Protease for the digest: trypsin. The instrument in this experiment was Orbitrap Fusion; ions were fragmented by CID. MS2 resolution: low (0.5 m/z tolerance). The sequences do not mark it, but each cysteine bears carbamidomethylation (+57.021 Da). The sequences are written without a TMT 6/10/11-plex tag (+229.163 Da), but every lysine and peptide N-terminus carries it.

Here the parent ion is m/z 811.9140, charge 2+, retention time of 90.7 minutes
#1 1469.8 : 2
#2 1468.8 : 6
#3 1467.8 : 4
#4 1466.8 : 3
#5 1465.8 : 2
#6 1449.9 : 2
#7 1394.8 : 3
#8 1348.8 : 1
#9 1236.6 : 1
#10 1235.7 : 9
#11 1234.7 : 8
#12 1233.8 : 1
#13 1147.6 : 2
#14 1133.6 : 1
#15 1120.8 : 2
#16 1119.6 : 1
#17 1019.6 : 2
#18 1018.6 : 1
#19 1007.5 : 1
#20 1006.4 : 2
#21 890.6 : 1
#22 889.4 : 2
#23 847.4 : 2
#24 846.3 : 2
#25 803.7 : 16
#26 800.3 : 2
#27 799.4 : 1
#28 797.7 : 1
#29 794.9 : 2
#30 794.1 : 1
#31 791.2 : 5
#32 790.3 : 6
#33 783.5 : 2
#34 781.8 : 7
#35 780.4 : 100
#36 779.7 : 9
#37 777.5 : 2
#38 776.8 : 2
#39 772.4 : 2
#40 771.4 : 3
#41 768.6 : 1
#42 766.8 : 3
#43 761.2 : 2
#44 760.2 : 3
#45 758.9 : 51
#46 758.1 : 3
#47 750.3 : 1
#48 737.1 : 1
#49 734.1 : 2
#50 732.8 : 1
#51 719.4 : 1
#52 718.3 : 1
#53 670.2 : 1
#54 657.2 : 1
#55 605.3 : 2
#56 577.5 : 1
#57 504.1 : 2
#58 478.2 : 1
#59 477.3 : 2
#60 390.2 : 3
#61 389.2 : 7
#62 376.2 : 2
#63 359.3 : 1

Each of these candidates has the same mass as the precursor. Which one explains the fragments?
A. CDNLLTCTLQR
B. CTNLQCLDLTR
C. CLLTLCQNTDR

Answer: B, CTNLQCLDLTR. Count of matched b and y ions: 4 for A, 12 for B and 5 for C.

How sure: 99%
Fragment matches:
389.2,y3
605.3,b3
760.2,y6-17
761.2,y6-17 isotope
846.3,b5
1234.7,b8